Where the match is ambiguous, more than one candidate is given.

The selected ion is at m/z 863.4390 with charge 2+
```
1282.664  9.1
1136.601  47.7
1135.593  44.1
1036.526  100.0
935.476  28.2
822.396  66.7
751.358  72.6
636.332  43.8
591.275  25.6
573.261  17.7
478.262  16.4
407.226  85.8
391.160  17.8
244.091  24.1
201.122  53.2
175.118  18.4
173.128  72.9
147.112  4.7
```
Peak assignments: 147.112 = y1, 407.226 = y3, 478.262 = y4, 636.332 = y6, 751.358 = y7, 822.396 = y8, 935.476 = y9, 1036.526 = y10, 1135.593 = y11, 1282.664 = y12, 201.122 = b2, 591.275 = b5, 573.261 = b5-H2O, 173.128 = a2, 244.091 = int. EN, 391.160 = int. ENF, 1136.601 = y11 iso1
Candidates, best first: {"TVENFVTLADGTAPYK": "99%"}
Elemental formula: C78H120N18O26; Calculated mass: 1724.8621 Da; Backbone bonds with an ion: 11 of 15; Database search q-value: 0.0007; Measured neutral mass: 1724.863 Da

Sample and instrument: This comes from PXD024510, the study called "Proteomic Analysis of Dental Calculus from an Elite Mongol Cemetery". The sample: organism: Homo sapiens; material: dental calculus (archaeological); extract: SP3 protein extraction, trypsin digest. Digest: trypsin. Measured on Q Exactive.